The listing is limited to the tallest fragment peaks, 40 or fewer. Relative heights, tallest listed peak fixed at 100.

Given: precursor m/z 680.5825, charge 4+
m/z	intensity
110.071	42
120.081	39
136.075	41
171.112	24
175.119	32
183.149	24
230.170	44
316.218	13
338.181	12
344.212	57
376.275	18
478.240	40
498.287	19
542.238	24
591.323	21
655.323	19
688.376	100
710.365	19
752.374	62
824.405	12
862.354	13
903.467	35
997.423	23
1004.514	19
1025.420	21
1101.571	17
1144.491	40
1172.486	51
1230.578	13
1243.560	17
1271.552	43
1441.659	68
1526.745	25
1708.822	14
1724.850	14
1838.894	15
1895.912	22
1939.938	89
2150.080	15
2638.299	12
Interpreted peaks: -
Interpretation: no confident match
Neutral mass: 2718.301 Da

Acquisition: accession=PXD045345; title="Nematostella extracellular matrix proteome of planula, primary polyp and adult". Sample origin: Nematostella vectensis. Sample conditions: material: decellularized mesoglea (extracellular matrix). The sample was digested using trypsin. Instrument | Q Exactive.